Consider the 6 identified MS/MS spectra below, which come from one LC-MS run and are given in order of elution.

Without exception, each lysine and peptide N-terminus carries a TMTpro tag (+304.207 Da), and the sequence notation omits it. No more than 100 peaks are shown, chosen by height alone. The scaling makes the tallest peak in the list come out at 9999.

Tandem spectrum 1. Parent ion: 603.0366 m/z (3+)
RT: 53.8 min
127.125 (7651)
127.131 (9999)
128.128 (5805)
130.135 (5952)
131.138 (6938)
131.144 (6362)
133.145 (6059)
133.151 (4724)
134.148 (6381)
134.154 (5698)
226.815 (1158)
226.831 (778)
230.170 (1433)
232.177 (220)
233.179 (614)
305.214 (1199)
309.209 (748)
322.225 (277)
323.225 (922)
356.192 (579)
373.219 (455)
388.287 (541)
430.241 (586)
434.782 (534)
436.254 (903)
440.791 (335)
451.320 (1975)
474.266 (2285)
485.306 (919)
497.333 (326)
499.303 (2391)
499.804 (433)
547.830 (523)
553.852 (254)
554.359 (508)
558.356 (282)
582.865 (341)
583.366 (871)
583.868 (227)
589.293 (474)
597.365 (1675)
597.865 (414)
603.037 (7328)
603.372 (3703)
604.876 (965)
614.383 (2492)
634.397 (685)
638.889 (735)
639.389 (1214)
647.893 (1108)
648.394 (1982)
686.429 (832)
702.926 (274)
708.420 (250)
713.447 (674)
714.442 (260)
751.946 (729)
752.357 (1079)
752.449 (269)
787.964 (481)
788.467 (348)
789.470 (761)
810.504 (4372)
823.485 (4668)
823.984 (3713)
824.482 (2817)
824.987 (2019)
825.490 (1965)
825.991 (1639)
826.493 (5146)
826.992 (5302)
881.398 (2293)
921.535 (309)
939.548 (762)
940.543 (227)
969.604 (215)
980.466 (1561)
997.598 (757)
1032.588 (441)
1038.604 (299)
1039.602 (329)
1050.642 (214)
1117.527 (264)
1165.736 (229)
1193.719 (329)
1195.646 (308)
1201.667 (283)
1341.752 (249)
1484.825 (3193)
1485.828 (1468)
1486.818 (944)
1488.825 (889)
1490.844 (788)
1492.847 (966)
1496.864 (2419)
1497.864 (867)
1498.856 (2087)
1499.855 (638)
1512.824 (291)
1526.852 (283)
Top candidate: MKEPVYK (near certain, 99%)
Formula: C65[13C]21H142N12[15N]6O20S | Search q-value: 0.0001 | Protein match: Uridylate kinase (pyrH, Q6MGY5) | Neutral mass: 1806.088 Da
Labelled peaks: 127.125 [reporter]; 127.131 [reporter]; 128.128 [reporter]; 130.135 [reporter]; 131.138 [reporter]; 131.144 [reporter]; 133.145 [reporter]; 133.151 [reporter]; 134.148 [reporter]; 134.154 [reporter]; 305.214 [cleaved tag]; 434.782 [b2^2+]; 436.254 [b1]; 451.320 [y1]; 499.303 [b3^2+]; 499.804 [b3^2+ 13C]; 547.830 [b4^2+]; 597.365 [b5^2+]; 597.865 [b5^2+ 13C]; 603.037 [p^3+]; 603.372 [p^3+ 13C]; 614.383 [y2]; 686.429 [y6^2+]; 713.447 [y3]; 810.504 [y4]; 921.535 [y5-H2O]; 939.548 [y5]; 969.604 [a3]; 997.598 [b3]; 1193.719 [b5]

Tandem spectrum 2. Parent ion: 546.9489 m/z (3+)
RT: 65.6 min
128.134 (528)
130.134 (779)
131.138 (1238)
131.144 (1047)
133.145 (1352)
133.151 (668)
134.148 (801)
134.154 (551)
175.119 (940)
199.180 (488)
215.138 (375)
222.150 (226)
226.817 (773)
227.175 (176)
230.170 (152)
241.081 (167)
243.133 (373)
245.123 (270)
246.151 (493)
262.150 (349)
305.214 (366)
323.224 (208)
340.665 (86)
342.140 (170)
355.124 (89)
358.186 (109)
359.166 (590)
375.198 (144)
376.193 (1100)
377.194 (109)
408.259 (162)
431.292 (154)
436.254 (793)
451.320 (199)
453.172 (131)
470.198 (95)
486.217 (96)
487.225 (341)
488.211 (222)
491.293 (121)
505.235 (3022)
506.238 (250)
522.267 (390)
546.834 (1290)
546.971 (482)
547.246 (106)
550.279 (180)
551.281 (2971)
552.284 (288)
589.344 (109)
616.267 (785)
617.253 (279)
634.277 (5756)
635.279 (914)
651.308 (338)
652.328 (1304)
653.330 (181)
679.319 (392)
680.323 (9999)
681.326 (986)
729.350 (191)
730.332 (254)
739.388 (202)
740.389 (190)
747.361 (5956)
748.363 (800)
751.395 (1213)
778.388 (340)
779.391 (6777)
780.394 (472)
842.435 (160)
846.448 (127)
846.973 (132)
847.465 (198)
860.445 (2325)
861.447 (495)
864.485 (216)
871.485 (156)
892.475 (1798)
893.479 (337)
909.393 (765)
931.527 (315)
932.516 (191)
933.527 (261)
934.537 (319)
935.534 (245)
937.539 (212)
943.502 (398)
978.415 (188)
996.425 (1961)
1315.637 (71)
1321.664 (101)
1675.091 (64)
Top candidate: MDEVLLEENSR (near certain, 99%)
Formula: C62[13C]7H116N16[15N]2O25S | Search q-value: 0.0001 | Protein match: Putative adventurous gliding motility protein R (aglR, Q6MQP0) | Neutral mass: 1637.825 Da
Labelled peaks: 128.134 [reporter]; 130.134 [reporter]; 131.138 [reporter]; 131.144 [reporter]; 133.145 [reporter]; 133.151 [reporter]; 134.148 [reporter]; 134.154 [reporter]; 175.119 [y1]; 199.180 [LL-CO internal]; 215.138 [LE-CO internal]; 227.175 [LL internal]; 243.133 [LE internal]; 245.123 [y2-NH3]; 262.150 [y2]; 305.214 [cleaved tag]; 358.186 [y3-H2O]; 359.166 [y3-NH3]; 376.193 [y3]; 377.194 [y3 13C]; 408.259 [a1]; 436.254 [b1]; 486.217 [LEEN internal]; 487.225 [y4-H2O]; 488.211 [y4-NH3]; 505.235 [y4]; 506.238 [y4 13C]; 551.281 [b2]; 552.284 [b2 13C]; 616.267 [y5-H2O]; 617.253 [y5-NH3]; 634.277 [y5]; 635.279 [y5 13C]; 652.328 [a3]; 653.330 [a3 13C]; 680.323 [b3]; 681.326 [b3 13C]; 729.350 [y6-H2O]; 730.332 [y6-NH3]; 747.361 [y6]; 748.363 [y6 13C]; 751.395 [a4]; 779.391 [b4]; 780.394 [b4 13C]; 842.435 [y7-H2O]; 860.445 [y7]; 861.447 [y7 13C]; 864.485 [a5]; 892.475 [b5]; 893.479 [b5 13C]

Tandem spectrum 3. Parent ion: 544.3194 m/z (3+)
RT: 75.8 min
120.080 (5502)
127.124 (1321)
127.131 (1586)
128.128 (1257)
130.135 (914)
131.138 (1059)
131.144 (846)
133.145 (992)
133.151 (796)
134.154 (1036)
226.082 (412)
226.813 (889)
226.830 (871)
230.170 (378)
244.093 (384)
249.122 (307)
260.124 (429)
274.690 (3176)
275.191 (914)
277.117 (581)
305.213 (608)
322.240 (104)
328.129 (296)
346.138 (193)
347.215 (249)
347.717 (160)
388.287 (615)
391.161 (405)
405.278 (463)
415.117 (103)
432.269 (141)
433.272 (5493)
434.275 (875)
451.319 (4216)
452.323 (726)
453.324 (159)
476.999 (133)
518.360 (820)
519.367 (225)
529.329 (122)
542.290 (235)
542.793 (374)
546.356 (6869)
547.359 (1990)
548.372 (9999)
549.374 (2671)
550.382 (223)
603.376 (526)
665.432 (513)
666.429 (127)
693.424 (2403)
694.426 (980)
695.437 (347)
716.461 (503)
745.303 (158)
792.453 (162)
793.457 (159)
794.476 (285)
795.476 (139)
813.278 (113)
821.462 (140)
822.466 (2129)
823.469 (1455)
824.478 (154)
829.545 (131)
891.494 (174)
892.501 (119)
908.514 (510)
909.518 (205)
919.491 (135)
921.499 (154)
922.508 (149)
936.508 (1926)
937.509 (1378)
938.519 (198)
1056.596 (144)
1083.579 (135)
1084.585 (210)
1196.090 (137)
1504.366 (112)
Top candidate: QIFENFPK (near certain, 99%)
Formula: C65[13C]14H121N13[15N]4O19 | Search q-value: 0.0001 | Protein match: UDP-N-acetylmuramate--L-alanine ligase (murC, P61676) | Neutral mass: 1629.936 Da
Labelled peaks: 120.080 [F immonium]; 127.124 [reporter]; 127.131 [reporter]; 128.128 [reporter]; 130.135 [reporter]; 131.138 [reporter]; 131.144 [reporter]; 133.145 [reporter]; 133.151 [reporter]; 134.154 [reporter]; 226.082 [EN-H2O internal]; 244.093 [EN internal]; 249.122 [FE-CO internal]; 274.690 [y2^2+]; 275.191 [y2^2+ 13C]; 277.117 [FE internal]; 305.213 [cleaved tag]; 391.161 [FEN internal]; 405.278 [a1]; 433.272 [b1]; 434.275 [b1 13C]; 451.319 [y1]; 452.323 [y1 13C]; 453.324 [y1 13C2]; 518.360 [a2]; 519.367 [a2 13C]; 529.329 [b2-NH3]; 546.356 [b2]; 547.359 [b2 13C]; 548.372 [y2]; 549.374 [y2 13C]; 550.382 [y2 13C2]; 665.432 [a3]; 693.424 [b3]; 694.426 [b3 13C]; 792.453 [y4-NH3]; 793.457 [y4-NH3 13C]; 794.476 [a4]; 795.476 [a4 13C]; 822.466 [b4]; 823.469 [b4 13C]; 824.478 [b4 13C2]; 908.514 [a5]; 909.518 [a5 13C]; 919.491 [b5-NH3]; 921.499 [y5-NH3]; 922.508 [y5-NH3 13C]; 936.508 [b5]; 937.509 [b5 13C]; 938.519 [b5 13C2]; 1083.579 [b6]

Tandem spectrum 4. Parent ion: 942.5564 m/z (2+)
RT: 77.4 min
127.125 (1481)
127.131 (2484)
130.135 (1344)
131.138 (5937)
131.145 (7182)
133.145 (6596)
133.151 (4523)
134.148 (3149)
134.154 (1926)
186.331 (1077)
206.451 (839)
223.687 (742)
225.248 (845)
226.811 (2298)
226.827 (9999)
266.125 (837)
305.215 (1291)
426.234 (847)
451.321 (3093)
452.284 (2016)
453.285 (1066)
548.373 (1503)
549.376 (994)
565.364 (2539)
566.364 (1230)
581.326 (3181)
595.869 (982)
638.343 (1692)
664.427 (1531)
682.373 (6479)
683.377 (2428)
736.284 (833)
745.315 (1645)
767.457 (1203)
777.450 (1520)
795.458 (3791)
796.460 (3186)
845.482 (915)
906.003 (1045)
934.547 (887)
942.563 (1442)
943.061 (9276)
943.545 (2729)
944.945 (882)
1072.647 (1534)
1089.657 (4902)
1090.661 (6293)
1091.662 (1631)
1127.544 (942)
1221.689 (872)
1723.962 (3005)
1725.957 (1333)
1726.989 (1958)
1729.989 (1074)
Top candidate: FETIPSLQVNK (near certain, 99%)
Formula: C74[13C]14H144N16[15N]4O24 | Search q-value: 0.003 | Protein match: Uncharacterized protein (Bd2539, Q6MK72) | Neutral mass: 1883.098 Da
Labelled peaks: 127.125 [reporter]; 127.131 [reporter]; 130.135 [reporter]; 131.138 [reporter]; 131.145 [reporter]; 133.145 [reporter]; 133.151 [reporter]; 134.148 [reporter]; 134.154 [reporter]; 305.215 [cleaved tag]; 426.234 [PSLQ internal]; 451.321 [y1]; 452.284 [b1]; 453.285 [b1 13C]; 565.364 [y2]; 566.364 [y2 13C]; 581.326 [b2]; 664.427 [y3]; 682.373 [b3]; 683.377 [b3 13C]; 777.450 [b4-H2O]; 795.458 [b4]; 796.460 [b4 13C]; 942.563 [p^2+]; 1089.657 [y7]; 1090.661 [y7 13C]; 1091.662 [y7 13C2]

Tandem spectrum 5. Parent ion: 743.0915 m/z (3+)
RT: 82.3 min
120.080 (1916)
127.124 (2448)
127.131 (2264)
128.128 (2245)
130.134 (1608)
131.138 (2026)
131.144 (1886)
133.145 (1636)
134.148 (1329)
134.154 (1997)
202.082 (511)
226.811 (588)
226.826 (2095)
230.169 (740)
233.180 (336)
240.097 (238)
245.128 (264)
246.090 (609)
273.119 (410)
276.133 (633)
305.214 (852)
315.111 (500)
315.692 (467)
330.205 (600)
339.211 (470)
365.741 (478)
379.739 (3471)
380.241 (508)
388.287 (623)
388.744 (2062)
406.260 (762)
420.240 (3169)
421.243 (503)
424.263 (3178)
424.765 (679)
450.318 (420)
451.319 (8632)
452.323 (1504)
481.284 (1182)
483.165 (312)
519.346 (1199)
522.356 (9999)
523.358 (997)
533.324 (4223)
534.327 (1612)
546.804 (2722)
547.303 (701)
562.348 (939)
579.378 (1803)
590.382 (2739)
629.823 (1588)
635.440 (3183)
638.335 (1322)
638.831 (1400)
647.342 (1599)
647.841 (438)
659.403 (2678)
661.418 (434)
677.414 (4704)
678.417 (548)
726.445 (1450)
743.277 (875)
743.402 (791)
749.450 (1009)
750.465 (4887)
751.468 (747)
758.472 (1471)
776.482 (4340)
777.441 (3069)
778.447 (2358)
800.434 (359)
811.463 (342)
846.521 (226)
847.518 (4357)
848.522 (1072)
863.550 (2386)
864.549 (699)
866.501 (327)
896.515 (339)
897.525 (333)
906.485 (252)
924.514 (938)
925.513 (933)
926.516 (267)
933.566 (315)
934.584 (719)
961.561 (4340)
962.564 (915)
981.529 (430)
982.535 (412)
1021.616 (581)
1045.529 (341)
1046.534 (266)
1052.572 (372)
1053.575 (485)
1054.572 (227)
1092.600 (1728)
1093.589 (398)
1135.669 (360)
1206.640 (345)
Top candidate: TLASVANMNSALDIAK (near certain, 99%)
Formula: C84[13C]14H169N21[15N]4O30S | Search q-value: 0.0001 | Protein match: Putative type 4 fimbrial biogenesis protein PilM (pilM, Q6MMP1) | Neutral mass: 2226.253 Da
Labelled peaks: 127.124 [reporter]; 127.131 [reporter]; 128.128 [reporter]; 130.134 [reporter]; 131.138 [reporter]; 131.144 [reporter]; 133.145 [reporter]; 134.148 [reporter]; 134.154 [reporter]; 202.082 [NS internal]; 246.090 [NM internal]; 273.119 [NSA internal]; 305.214 [cleaved tag]; 406.260 [b1]; 451.319 [y1]; 452.323 [y1 13C]; 519.346 [b2]; 522.356 [y2]; 523.358 [y2 13C]; 590.382 [b3]; 635.440 [y3]; 659.403 [b4-H2O]; 677.414 [b4]; 678.417 [b4 13C]; 750.465 [y4]; 751.468 [y4 13C]; 758.472 [b5-H2O]; 776.482 [b5]; 846.521 [y5-NH3]; 847.518 [b6]; 848.522 [b6 13C]; 863.550 [y5]; 864.549 [y5 13C]; 933.566 [a7]; 934.584 [y6]; 961.561 [b7]; 962.564 [b7 13C]; 1021.616 [y7]; 1092.600 [b8]; 1135.669 [y8]; 1206.640 [b9]

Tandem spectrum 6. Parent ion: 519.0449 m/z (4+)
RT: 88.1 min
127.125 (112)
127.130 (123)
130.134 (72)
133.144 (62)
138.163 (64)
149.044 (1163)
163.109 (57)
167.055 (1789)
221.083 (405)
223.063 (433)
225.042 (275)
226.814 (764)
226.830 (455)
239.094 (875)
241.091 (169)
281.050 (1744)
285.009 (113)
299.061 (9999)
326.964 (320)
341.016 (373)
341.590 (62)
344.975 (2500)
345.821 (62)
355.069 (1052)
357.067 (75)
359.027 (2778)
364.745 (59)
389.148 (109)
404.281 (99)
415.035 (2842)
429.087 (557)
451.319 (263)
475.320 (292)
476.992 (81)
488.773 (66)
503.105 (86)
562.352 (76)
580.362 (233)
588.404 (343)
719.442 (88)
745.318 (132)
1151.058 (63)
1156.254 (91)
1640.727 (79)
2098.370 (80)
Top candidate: VAIMQEALTTMEK (very likely, 90%)
Formula: C78[13C]14H159N17[15N]4O27S2 | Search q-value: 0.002 | Protein match: Uncharacterized protein (Bd0635, Q6MQ49) | Neutral mass: 2072.150 Da
Labelled peaks: 127.125 [reporter]; 127.130 [reporter]; 130.134 [reporter]; 133.144 [reporter]; 404.281 [b1]; 451.319 [y1]; 475.320 [b2]; 562.352 [y2-H2O]; 580.362 [y2]; 588.404 [b3]; 719.442 [b4]

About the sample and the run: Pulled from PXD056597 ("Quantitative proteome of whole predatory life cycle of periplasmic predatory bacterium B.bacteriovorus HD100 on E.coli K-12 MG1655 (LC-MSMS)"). organism=Bdellovibrio bacteriovorus HD100. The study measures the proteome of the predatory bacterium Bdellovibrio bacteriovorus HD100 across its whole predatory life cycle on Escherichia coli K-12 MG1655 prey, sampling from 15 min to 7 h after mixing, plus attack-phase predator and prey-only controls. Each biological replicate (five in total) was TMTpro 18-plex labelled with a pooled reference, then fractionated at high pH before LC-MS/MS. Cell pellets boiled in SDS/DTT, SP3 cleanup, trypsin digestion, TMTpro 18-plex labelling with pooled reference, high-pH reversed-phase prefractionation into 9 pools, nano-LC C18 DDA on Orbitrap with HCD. The sample: strain: HD100 and K-12 MG1655; material: cell pellet; genotype: wild type; medium: Ca/HEPES buffer. The sample was digested using trypsin. The experiment used Orbitrap Fusion Lumos as its mass spectrometer.